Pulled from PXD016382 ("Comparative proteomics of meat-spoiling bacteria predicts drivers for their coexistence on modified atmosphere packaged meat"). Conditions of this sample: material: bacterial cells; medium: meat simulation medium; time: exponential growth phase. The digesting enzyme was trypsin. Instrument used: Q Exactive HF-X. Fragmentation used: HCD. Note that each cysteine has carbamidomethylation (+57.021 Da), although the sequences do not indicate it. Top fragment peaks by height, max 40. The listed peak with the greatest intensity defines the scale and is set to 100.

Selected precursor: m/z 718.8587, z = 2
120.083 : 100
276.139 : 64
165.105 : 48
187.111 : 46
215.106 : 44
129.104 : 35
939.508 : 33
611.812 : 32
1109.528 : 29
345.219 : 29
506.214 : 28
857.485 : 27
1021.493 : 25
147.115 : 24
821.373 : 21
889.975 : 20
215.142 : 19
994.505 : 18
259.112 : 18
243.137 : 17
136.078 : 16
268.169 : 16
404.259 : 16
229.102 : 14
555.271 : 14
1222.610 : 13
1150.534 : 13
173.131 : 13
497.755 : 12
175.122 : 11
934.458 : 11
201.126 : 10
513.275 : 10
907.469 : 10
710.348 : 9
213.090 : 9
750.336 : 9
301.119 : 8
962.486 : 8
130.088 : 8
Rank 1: DVIDSMEKDSGIK (probable, 90%)
Theoretical neutral mass: 1435.6865 Da
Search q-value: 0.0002
Species: Brochothrix thermosphacta
Neutral mass: 1435.703 Da
Ion assignments:
  187.111 a_2
  215.106 b_2
  129.104 y_1-H2O
  611.812 y_11++
  1109.528 y_10
  147.115 y_1
  994.505 y_9
  404.259 y_4
  555.271 y_10++
  1222.610 y_11
  497.755 y_9++
  907.469 y_8
  710.348 precursor-NH3++
  130.088 y_1-NH3